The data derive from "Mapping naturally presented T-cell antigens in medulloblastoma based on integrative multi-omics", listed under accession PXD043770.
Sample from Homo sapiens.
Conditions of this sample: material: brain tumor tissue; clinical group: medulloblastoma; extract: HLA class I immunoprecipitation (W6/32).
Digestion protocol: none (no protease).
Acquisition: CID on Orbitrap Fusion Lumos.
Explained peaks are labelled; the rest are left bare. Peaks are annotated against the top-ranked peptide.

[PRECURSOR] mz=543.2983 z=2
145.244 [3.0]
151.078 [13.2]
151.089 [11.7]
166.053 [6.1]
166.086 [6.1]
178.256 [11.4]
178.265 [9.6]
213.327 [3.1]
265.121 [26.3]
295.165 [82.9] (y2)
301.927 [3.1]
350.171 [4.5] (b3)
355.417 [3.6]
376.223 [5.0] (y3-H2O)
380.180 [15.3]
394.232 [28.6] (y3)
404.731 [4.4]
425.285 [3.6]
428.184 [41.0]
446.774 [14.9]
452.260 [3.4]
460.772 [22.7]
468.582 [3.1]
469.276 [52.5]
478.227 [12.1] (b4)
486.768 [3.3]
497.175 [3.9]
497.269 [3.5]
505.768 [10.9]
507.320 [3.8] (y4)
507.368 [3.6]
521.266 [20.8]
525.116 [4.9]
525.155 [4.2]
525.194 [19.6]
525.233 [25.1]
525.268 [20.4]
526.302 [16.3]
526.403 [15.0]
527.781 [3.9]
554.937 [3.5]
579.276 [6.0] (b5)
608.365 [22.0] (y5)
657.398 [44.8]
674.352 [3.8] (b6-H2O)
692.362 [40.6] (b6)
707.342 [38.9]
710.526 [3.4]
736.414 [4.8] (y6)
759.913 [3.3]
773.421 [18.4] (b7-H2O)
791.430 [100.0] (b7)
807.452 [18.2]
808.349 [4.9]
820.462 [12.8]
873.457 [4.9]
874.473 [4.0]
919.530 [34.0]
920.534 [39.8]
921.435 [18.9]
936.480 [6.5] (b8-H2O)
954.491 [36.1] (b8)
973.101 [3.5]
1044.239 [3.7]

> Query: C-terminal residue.
L/I (leucine or isoleucine).

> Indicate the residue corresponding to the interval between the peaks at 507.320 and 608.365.
The observed gap, 101.045, agrees with the residue mass of threonine (T), 101.048.

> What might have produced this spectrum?
SYVQTLVYI
Conf.: confident, 99%
Could also be: nothing close
Likely co-fragmented peptide: FPTVVIYVM[+15.9949], charge 2, m/z 542.79; its peaks: y1 = 166.053; y2 = 265.121; y3 = 428.184; b6 = 657.398; b7 = 820.462; b8 = 919.530